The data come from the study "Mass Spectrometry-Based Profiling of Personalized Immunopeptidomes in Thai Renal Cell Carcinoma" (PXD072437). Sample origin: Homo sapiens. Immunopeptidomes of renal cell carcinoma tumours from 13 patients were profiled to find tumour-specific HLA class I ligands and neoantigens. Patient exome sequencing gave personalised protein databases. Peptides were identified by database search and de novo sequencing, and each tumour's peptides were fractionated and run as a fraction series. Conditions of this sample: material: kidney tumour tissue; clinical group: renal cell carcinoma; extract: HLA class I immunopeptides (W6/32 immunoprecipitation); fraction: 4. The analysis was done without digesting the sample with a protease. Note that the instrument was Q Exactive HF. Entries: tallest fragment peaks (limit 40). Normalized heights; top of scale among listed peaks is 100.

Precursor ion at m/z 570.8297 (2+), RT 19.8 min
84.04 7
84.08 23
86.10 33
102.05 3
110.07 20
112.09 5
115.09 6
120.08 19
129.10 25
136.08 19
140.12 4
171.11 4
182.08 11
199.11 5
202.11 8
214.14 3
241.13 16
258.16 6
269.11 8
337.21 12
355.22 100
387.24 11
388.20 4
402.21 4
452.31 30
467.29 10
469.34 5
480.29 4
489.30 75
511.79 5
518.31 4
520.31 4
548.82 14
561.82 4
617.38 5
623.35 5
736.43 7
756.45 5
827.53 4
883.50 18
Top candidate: TRFLVRVSY
Reliability: firm
Elemental formula: C53H85N15O13
Theoretical neutral mass: 1139.6451 Da
Precursor mass error: -0.2 ppm
Intensity explained: 35%
Backbone bonds with an ion: 8 of 8
From protein: Kinesin-like protein KIF3A (KIF3A, Q9Y496)
Organism: Homo sapiens
Precursor neutral mass: 1139.645 Da
Order not shown by the fragments: none
Fragment matches:
84.04 7 none
84.08 23 none
86.10 33 immonium L/I
102.05 3 none
110.07 20 none
112.09 5 immonium R-NH3
115.09 6 none
120.08 19 immonium F
129.10 25 none
136.08 19 immonium Y
140.12 4 none
171.11 4 none
182.08 11 y1
199.11 5 none
202.11 8 none
214.14 3 none
241.13 16 b2-NH3
258.16 6 b2
269.11 8 y2
337.21 12 none
355.22 100 none
387.24 11 b6++
388.20 4 b3-NH3
402.21 4 none
452.31 30 none
467.29 10 none
469.34 5 none
480.29 4 b8++
489.30 75 none
511.79 5 y8-NH3++
518.31 4 b4
520.31 4 y8++
548.82 14 none
561.82 4 parent-H2O++
617.38 5 b5
623.35 5 y5
736.43 7 y6
756.45 5 b6-NH3
827.53 4 none
883.50 18 y7